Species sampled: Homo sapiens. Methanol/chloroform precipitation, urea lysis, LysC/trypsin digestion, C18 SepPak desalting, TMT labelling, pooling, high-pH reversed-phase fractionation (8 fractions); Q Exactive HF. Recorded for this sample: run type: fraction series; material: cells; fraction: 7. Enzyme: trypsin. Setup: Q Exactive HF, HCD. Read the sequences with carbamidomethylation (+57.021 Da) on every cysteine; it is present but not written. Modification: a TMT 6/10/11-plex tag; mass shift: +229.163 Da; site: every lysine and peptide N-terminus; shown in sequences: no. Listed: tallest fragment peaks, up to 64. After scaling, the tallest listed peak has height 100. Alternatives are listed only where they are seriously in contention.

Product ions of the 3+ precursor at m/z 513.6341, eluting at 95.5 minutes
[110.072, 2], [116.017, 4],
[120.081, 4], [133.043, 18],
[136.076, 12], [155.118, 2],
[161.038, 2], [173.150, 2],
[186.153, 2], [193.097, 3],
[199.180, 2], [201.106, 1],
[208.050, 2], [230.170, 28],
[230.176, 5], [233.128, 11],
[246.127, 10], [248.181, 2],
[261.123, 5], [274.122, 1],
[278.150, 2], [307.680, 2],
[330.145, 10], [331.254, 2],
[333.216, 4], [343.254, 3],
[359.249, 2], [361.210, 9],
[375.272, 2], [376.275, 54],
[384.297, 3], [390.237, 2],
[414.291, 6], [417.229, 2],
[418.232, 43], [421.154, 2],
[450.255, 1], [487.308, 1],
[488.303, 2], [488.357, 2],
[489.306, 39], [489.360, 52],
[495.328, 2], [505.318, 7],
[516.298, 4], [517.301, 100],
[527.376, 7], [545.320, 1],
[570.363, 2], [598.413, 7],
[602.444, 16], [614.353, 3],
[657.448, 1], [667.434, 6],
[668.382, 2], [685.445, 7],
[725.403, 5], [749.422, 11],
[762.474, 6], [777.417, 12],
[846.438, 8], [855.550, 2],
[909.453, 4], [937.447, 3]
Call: MGVPYCIIK [0.99]
Formula: C65[13C]8H121N13[15N]2O16S2 | Calculated monoisotopic mass: 1537.8766 Da | Matched intensity: 77% | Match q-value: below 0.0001 | Source protein: Large ribosomal subunit protein eL8 (RPL7A, P62424) | Position in protein: 177-185 | Taxon: Homo sapiens | Precursor neutral mass: 1537.880 Da | Order not fixed by the main ion series: none
What each peak is: 133.04: imm C(cam) | 136.08: imm Y | 230.17: intact tag | 233.13: internal PY-CO | 246.13: internal CI-CO | 261.12: internal PY | 274.12: internal CI | 333.22: a1 | 359.25: y1-NH3 | 361.21: b1 | 376.28: y1 | 390.24: a2 | 418.23: b2 | 421.15: internal PYC | 489.31: a3 | 489.36: y2 | 517.30: b3 | 602.44: y3 | 614.35: b4 | 749.42: a5 | 762.47: y4 | 777.42: b5 | 909.45: a6 | 937.45: b6